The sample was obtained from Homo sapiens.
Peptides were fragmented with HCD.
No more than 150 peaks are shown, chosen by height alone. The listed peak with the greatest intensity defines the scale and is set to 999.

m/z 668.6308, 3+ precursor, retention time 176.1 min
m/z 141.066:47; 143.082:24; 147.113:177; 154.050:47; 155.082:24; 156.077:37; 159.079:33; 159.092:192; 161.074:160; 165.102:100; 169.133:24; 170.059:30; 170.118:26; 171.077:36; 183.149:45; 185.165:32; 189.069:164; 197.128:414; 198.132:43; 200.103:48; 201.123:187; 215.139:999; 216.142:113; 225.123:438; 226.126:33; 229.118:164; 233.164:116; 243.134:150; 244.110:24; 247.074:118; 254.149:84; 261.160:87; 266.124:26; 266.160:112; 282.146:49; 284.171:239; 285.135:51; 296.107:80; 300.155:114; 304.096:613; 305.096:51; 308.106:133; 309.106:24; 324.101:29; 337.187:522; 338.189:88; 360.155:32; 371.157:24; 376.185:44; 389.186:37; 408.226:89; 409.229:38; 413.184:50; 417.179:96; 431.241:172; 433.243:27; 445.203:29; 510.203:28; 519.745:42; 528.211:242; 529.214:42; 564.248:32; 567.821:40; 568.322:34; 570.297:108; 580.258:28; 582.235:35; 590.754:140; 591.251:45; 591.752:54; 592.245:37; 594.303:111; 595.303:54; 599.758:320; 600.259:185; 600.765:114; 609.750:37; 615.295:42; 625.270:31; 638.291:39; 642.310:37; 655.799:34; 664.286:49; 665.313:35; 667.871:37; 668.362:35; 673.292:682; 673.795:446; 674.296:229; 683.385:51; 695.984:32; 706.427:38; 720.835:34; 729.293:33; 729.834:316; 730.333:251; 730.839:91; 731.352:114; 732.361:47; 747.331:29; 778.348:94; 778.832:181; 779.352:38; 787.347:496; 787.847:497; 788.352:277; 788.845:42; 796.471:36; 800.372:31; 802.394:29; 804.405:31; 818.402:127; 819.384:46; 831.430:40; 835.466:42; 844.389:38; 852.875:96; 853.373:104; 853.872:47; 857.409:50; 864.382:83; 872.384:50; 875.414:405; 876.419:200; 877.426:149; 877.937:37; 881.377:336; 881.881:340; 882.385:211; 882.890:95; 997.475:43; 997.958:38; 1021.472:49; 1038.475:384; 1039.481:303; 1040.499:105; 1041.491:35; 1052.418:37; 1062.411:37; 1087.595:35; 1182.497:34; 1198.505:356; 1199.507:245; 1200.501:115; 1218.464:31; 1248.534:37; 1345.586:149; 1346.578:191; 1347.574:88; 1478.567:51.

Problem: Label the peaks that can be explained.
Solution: y1 +K 147.11 | y2 +H 284.17 | y3 +F 431.24 | y4 +Y 594.30 | y6 +SH 818.40 | y7 +G 875.41 | y8 +Y 1038.48 | y8++ 519.75 | y9 +C[Carbamidomethyl] 1198.51 | y9++ 599.76 | y10 +F 1345.59 | y10++ 673.29 | y11++ +L 729.83 | y12++ +D 787.35 | y13++ +M 852.88 | y14++ +G 881.38 | b2 +EL 243.13 | b3 +G 300.16 | y2-H2O 266.16 | y7-H2O 857.41 | y9-H2O++ 590.75 | y10-H2O++ 664.29 | y11-H2O++ 720.84 | y12-H2O++ 778.35 | y12-NH3++ 778.83 | b2-H2O 225.12 | b3-H2O 282.15 | b4-H2O 413.18 | b5-H2O 528.21 | a2 215.14 | internal GM-CO 161.07 | internal GM 189.07 | internal DL-CO 201.12 | internal DL 229.12 | internal LF-CO 233.16 | internal MD 247.07 | internal LF 261.16 | internal FH 285.14 | internal C[Carbamidomethyl]Y-CO 296.11 | internal GMD 304.10 | internal FC[Carbamidomethyl] 308.11 | internal C[Carbamidomethyl]Y 324.10 | internal MDL 360.16 | internal DLF 376.19 | internal LGMD 417.18 | a2 isotope 216.14 | b2-H2O isotope 226.13 | internal GMD isotope 305.10 | internal FC[Carbamidomethyl] isotope 309.11 | b5-H2O isotope 529.21 | y9-H2O++ isotope 591.25 | y9-H2O++ 2nd isotope 591.75 | y4 isotope 595.30 | y9++ isotope 600.26 | y9++ 2nd isotope 600.77 | y10++ isotope 673.80 | y10++ 2nd isotope 674.30 | y11++ isotope 730.33 | y11++ 2nd isotope 730.84 | y12++ isotope 787.85 | y12++ 2nd isotope 788.35 | y13++ isotope 853.37 | y13++ 2nd isotope 853.87 | y7 isotope 876.42 | y7 2nd isotope 877.43 | y14++ isotope 881.88 | y14++ 2nd isotope 882.39 | y14++ 3rd isotope 882.89 | y8 isotope 1039.48 | y9 isotope 1199.51 | y9 2nd isotope 1200.50 | y10 isotope 1346.58 | y10 2nd isotope 1347.57

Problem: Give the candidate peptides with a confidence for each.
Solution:
* ELGMDLFC[Carbamidomethyl]YGSHYFHK	0.99